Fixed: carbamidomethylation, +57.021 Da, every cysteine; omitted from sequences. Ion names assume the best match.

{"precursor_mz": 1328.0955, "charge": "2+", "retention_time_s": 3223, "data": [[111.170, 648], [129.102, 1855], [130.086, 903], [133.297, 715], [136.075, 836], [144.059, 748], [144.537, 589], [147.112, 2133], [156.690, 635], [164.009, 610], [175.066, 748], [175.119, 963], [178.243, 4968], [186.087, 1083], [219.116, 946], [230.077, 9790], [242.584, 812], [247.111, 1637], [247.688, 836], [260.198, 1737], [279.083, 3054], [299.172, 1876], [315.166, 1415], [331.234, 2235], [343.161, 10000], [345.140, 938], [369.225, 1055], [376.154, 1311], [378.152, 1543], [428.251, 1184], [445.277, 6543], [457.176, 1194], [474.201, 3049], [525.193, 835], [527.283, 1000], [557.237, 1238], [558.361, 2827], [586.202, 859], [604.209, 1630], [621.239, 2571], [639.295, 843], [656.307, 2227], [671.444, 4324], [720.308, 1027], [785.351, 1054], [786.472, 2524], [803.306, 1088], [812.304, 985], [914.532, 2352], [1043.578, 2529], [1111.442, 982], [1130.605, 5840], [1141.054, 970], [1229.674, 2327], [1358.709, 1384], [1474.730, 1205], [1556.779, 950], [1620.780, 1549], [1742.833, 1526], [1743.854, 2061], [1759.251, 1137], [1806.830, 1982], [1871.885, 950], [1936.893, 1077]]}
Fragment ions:
* 129.10 = y1-H2O
* 130.09 = y1-NH3
* 147.11 = y1
* 186.09 = internal-NA
* 219.12 = internal-M[+15.9949]V-CO
* 230.08 = b2
* 247.11 = internal-M[+15.9949]V
* 260.20 = y2
* 279.08 = internal-MM[+15.9949]
* 299.17 = internal-INA
* 315.17 = a3
* 331.23 = y3
* 343.16 = b3
* 345.14 = internal-SEQ
* 376.15 = internal-M[+15.9949]VE
* 378.15 = internal-MM[+15.9949]V
* 428.25 = y4-NH3
* 445.28 = y4
* 457.18 = b4-NH3
* 474.20 = b4
* 557.24 = b5-CH4SO
* 558.36 = y5
* 604.21 = b5-NH3
* 621.24 = b5
* 656.31 = b6-CH4SO
* 671.44 = y6
* 720.31 = b6
* 785.35 = b7-CH4SO
* 786.47 = y7
* 914.53 = y8
* 1043.58 = y9
* 1130.61 = y10
* 1229.67 = y11
* 1358.71 = y12
* 1556.78 = y14-CH4SO
* 1620.78 = y14
* 1742.83 = y16-CH4SO
* 1806.83 = y16
* 1871.89 = y17-CH4SO
What it could be:
#1 DNIMM[+15.9949]VEGEM[+15.9949]DEVSEQDLINALK | 99%
Modifications: oxidation on M5 and oxidation on M10
Elemental formula: C108H179N27O44S3
Calculated mass: 2654.1761 Da
Intensity explained: 78%
From protein: Polyribonucleotide nucleotidyltransferase (pnp, A0A2G9IGZ6)
Taxon: Prevotella intermedia
Observed mass: 2654.176 Da

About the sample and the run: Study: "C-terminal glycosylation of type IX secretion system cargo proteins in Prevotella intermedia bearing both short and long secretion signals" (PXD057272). The sample originates from Prevotella intermedia ATCC 25611 = DSM 20706. Experimental condition: strain: ATCC 25611; medium: brain-heart infusion and tryptic soy broth with hemin, vitamin K and cysteine; time: 24 h growth. Digestion was done with trypsin. The mass spectrometer used for acquisition was Orbitrap Fusion Lumos.